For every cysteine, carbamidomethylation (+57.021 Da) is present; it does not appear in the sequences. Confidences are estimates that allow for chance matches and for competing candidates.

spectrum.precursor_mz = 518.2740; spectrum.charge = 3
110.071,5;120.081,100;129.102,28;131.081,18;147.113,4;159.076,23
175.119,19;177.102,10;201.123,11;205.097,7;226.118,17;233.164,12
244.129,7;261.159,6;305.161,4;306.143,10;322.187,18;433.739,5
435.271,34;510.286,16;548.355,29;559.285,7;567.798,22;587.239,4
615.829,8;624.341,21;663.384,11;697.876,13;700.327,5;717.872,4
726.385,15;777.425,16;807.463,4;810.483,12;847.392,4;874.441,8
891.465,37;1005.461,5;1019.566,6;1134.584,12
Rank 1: TGFLDKNNDLLFR (high, 99%)
Elemental formula: C70H109N19O21; Precursor mass error: -2.8 ppm; Matched intensity: 83%; Backbone bonds with an ion: 12 of 12; Species: Homo sapiens; Observed mass: 1551.800 Da; Residues the ladder does not order: none
Identified fragments: Imm-F (120.081); a2 (131.081); b2 (159.076); y1 (175.119); internal GF-CO (177.102); internal GF (205.097); internal FL-CO (233.164); internal DK (244.129); internal FL (261.159); y2-NH3 (305.161); b3 (306.143); y2 (322.187); y3 (435.271); y8^2 (510.286); y4 (548.355); y9-NH3^2 (559.285); y9^2 (567.798); y10-NH3^2 (615.829); y10^2 (624.341); y5 (663.384); y11^2 (697.876); y12-NH3^2 (717.872); y12^2 (726.385); y6 (777.425); y7-NH3 (874.441); y7 (891.465); b9 (1005.461); y8 (1019.566); y9 (1134.584)

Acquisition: The biological source of the sample is Homo sapiens. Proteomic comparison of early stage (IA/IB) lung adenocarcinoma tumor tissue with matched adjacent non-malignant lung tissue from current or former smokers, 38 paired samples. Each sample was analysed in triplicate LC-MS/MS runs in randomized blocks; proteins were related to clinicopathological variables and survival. Recorded for this sample: material: lung tissue; clinical group: lung adenocarcinoma tumor; method: nanoLC-MS/MS, Q Exactive Plus, data-dependent, label-free. The data were collected using HCD fragmentation.